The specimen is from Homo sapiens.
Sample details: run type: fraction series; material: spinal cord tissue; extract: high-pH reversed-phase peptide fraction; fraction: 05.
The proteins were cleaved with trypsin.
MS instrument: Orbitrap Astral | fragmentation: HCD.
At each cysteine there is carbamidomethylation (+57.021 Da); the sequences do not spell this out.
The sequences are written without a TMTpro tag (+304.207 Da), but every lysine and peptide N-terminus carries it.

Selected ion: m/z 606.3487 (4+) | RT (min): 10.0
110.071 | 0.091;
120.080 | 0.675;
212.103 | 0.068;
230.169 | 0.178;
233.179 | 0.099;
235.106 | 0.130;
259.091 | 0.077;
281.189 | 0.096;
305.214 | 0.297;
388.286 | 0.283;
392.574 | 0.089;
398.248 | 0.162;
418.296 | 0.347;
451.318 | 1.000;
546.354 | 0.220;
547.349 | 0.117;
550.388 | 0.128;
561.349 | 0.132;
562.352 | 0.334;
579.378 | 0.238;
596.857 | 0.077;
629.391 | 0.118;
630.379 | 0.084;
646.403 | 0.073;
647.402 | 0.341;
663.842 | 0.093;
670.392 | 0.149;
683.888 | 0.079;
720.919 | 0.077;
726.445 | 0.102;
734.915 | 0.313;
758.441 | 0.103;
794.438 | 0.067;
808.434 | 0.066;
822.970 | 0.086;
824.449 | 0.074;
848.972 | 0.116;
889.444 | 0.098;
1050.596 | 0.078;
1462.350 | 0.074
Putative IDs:
* LQTMKEELDFQK - very strong, 99%
Modifications: only the fixed ones | Chemical formula: C90[13C]21H183N19[15N]6O31S | Monoisotopic mass: 2421.3759 Da | Precursor mass error: -4.2 ppm | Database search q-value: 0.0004 | Protein's organism: Homo sapiens | Residues the ladder does not order: K5-E6, L8-D9
What each peak is:
451.318	y1
120.080	imm(F)
418.296	b1
647.402	b3
562.352	y2-17
734.915	b7(2+)
305.214	tag ion
579.378	y2
546.354	b2
670.392	b6(2+)
629.391	b3-18
848.972	b9(2+)
726.445	y3
822.970	y8(2+)
630.379	b3-17
259.091	internal-EE
824.449	y4-17
794.438	internal-TMKE